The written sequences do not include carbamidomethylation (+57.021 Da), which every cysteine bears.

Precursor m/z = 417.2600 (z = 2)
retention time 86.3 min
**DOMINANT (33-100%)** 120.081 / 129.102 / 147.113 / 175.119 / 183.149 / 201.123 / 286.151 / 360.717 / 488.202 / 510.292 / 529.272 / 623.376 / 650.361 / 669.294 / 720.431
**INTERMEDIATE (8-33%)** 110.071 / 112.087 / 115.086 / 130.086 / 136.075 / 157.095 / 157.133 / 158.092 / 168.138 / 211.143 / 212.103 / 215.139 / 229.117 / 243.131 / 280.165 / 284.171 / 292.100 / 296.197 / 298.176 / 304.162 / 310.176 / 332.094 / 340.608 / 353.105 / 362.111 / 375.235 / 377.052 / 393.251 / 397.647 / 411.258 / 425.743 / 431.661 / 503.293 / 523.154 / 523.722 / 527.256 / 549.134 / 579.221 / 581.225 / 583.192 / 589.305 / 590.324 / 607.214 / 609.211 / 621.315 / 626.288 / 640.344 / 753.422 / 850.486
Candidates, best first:
1. LPLSLYK (0.99)
Formula: C41H68N8O10
Calculated mass: 832.5058 Da
Precursor mass error: -0.5 ppm
Intensity explained: 34%
Cleavages seen: 6 of 6
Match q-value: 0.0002
Protein match: Nucleolar complex protein 4 homolog (Noc4l, Q8BHY2)
Order not shown by the fragments: none
Interpreted peaks:
- y1 +K, 147.113
- y2 +Y, 310.176
- y4 +SL, 510.292
- y5 +L, 623.376
- y6 +P, 720.431
- y6(2+), 360.717
- b2 +LP, 211.143
- b4 +LS, 411.258
- y1-18, 129.102
- y1-17, 130.086
- b4-18, 393.251
- a2, 183.149
- int(PLS-18), 280.165
- int(PLS), 298.176
- imm(Y), 136.075

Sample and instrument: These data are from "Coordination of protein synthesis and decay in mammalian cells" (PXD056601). This one is from Mus musculus. The protein sample was treated with trypsin for digestion. The instrument in this experiment was Orbitrap Exploris 480; ions were fragmented by HCD.